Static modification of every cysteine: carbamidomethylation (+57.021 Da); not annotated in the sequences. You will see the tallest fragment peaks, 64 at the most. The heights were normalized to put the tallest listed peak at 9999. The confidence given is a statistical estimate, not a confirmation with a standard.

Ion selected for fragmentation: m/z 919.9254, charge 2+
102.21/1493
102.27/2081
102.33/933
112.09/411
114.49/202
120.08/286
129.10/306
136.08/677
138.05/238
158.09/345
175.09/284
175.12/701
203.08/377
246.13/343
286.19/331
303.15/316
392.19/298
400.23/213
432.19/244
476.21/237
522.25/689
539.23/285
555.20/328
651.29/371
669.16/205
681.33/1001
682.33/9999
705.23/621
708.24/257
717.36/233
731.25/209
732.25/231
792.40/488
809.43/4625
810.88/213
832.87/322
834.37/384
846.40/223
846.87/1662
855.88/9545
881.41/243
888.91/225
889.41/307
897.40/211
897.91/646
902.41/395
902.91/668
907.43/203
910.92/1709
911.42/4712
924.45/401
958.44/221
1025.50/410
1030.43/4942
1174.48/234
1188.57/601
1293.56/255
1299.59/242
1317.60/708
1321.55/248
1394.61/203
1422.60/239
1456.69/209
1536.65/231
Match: MAYREYTDGSFTNRK
Certainty: 99%
Could also be: none
Elemental formula: C79H119N23O26S
Monoisotopic mass: 1837.8417 Da
Error: -3.0 ppm
Explained intensity: 43%
Protein: Ceruloplasmin (Cp, Q61147)
Residues whose order the peaks leave open: M1-A2, Y3-R4, G9-S10
Fragment assignments:
102.21/1493 ?
102.27/2081 ?
102.33/933 ?
112.09/411 imm. R-NH3
114.49/202 ?
120.08/286 imm. F
129.10/306 y1-H2O
136.08/677 imm. Y
138.05/238 ?
158.09/345 ?
175.09/284 a2
175.12/701 ?
203.08/377 b2
246.13/343 ?
286.19/331 y2-NH3
303.15/316 ?
392.19/298 ?
400.23/213 y3-NH3
432.19/244 ?
476.21/237 ?
522.25/689 b4
539.23/285 ?
555.20/328 ?
651.29/371 b5
669.16/205 ?
681.33/1001 ?
682.33/9999 ?
705.23/621 ?
708.24/257 ?
717.36/233 ?
731.25/209 ?
732.25/231 ?
792.40/488 y7-NH3
809.43/4625 y7
810.88/213 ?
832.87/322 ?
834.37/384 ?
846.40/223 ?
846.87/1662 b14^2
855.88/9545 ?
881.41/243 ?
888.91/225 ?
889.41/307 ?
897.40/211 ?
897.91/646 ?
902.41/395 ?
902.91/668 ?
907.43/203 y8-NH3
910.92/1709 prec-H2O^2
911.42/4712 prec-NH3^2
924.45/401 y8
958.44/221 ?
1025.50/410 y9
1030.43/4942 b8
1174.48/234 b10
1188.57/601 y10
1293.56/255 a11
1299.59/242 y11-H2O
1317.60/708 y11
1321.55/248 b11
1394.61/203 a12
1422.60/239 b12
1456.69/209 y12-NH3
1536.65/231 b13

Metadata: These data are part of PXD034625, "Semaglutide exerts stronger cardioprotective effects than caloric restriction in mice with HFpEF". The sample was taken from Mus musculus. Experimental condition: material: blood plasma. Peptides were produced with trypsin as the protease. Fragmentation type: HCD.